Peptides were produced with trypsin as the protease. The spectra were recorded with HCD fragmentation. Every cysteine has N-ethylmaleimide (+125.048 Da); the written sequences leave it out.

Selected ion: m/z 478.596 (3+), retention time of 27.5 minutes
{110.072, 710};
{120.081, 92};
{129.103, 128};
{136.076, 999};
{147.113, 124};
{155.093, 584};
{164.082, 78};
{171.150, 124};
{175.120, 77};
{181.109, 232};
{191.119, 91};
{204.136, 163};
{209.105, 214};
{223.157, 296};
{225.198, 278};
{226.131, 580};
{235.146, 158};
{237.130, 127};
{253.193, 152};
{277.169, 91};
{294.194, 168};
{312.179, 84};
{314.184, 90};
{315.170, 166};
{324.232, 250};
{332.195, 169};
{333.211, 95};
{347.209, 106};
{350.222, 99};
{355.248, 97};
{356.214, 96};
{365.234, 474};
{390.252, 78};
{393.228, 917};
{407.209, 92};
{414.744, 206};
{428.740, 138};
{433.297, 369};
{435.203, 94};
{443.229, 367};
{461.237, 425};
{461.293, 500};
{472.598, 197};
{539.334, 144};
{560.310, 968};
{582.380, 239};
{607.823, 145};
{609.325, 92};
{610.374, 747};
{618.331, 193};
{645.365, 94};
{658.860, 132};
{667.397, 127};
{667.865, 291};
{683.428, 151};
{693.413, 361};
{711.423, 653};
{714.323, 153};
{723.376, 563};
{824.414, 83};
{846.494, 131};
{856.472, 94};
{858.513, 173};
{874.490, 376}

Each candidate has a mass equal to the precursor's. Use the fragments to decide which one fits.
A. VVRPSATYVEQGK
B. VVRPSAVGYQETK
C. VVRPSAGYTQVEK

Answer: A
The matched b and y ions number 15 for A, 7 for B and 8 for C.

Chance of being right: 0.99
Peak identities:
136.076 immonium Y
560.310 y5
610.374 b6
711.423 b7
723.376 y6
461.237 y4
874.490 b8
443.229 y4-H2O
693.413 b7-H2O
667.865 y12++
582.380 a6
472.598 prec-H2O+++
618.331 y11++
332.195 y3
315.170 y3-NH3
204.136 y2
683.428 a7
539.334 b5
428.740 b8-H2O++
658.860 y12-H2O++
846.494 a8
129.103 y1-H2O
171.150 a2
147.113 y1
347.209 b7-H2O++
355.248 b3
356.214 b7++
856.472 b8-H2O
609.325 y11-H2O++
314.184 y3-H2O
824.414 y7